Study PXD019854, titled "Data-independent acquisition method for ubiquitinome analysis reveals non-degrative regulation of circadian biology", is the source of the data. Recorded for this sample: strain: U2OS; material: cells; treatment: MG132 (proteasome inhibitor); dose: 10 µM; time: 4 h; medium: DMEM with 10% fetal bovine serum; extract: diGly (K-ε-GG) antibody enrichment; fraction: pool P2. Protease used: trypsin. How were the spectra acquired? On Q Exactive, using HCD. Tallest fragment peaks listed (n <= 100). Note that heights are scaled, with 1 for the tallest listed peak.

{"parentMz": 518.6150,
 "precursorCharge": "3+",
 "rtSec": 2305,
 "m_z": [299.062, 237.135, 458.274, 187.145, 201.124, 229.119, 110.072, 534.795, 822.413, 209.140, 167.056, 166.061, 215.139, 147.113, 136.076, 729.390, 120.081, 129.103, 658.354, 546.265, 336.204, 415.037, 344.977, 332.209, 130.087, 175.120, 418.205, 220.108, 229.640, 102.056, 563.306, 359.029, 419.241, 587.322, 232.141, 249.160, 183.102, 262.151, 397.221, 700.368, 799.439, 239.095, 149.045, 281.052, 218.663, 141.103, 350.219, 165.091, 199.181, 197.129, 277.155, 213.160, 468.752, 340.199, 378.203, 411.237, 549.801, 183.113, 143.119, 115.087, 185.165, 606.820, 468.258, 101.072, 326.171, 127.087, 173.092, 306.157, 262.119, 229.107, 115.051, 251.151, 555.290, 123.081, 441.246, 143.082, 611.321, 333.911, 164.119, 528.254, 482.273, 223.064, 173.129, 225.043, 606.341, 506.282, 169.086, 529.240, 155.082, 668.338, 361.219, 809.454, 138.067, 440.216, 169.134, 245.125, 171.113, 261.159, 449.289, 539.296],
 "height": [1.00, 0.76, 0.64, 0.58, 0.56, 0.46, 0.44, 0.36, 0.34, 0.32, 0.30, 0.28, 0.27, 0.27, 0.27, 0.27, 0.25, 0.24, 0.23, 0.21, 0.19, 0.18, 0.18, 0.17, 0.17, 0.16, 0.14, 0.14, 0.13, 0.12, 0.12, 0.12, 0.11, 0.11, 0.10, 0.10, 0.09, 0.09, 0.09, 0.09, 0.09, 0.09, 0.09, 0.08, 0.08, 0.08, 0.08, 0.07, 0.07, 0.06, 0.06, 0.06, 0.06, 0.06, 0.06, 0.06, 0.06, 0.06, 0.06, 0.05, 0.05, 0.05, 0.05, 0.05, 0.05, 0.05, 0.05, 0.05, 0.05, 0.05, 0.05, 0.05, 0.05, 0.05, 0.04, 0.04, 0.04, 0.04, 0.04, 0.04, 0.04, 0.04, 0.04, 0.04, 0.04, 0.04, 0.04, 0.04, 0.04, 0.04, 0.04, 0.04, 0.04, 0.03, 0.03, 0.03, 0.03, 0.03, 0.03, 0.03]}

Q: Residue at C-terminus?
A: Arginine, R.

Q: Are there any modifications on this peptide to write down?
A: Reportable modification: yes; a diglycine remnant of ubiquitin on K7.

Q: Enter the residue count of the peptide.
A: 14 residues.

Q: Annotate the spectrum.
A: y4 = 458.274; a2 = 201.124; b2 = 229.119; y9(2+) = 534.795; y7 = 729.390; y6 = 658.354; y1 = 175.120; y4(2+) = 229.640; immonium E = 102.056; y10(2+) = 563.306; y5 = 587.322; y2 = 262.151; GPK[GG] internal = 397.221; PK[GG]A internal = 411.237; y11(2+) = 606.820; GPK[GG]A internal = 468.258; EPV internal = 326.171; y4-NH3 = 441.246; PK[GG]AA internal = 482.273; y3 = 361.219; y2-NH3 = 245.125

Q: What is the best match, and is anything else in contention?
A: VELSGPK[GG]AAEPVSR (secure)